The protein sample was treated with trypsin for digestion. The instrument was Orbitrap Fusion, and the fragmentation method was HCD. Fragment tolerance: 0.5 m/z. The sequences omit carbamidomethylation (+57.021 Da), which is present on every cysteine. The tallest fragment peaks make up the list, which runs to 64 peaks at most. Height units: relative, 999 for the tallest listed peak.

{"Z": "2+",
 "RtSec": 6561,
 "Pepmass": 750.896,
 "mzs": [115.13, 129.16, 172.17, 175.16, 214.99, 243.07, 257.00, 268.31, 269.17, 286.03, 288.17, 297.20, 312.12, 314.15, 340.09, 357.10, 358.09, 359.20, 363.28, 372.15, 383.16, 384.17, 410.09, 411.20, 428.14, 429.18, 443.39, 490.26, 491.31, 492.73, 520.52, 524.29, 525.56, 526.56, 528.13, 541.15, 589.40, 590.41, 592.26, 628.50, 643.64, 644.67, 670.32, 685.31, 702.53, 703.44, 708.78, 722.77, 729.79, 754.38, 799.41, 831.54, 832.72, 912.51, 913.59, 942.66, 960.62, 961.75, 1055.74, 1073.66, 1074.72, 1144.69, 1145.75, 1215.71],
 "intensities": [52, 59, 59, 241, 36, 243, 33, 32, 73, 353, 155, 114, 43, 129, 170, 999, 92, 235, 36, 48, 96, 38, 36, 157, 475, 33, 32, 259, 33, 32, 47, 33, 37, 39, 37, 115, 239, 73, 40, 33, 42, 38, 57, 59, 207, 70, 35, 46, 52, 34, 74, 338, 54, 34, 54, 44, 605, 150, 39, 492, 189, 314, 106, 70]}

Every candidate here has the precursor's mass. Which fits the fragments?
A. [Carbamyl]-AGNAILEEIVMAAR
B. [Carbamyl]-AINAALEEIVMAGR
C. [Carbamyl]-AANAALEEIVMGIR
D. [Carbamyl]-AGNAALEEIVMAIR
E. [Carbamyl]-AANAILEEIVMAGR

D, that is, [Carbamyl]-AGNAALEEIVMAIR. Matching the b and y ions to the spectrum gives 7 for A, 2 for B, 3 for C, 20 for D and 2 for E.

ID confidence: 0.85
Peaks accounted for: y1 175.16; y2 288.17; y3 359.20; y4 490.26; y5 589.40; y6 702.53; y7 831.54; y8 960.62; y9 1073.66; y10 1144.69; y11 1215.71; b1 115.13; b2 172.17; b3 286.03; b4 357.10; b5 428.14; b6 541.15; b7 670.32; b8 799.41; b9 912.51; y8-H2O 942.66; y9-H2O 1055.74; b3-H2O 268.31; b3-NH3 269.17; b4-NH3 340.09; b5-H2O 410.09; b5-NH3 411.20; b6-NH3 524.29; b4 isotope 358.09; b5 isotope 429.18; y4 isotope 491.31; y5 isotope 590.41; y6 isotope 703.44; y7 isotope 832.72; y8 isotope 961.75; y9 isotope 1074.72; y10 isotope 1145.75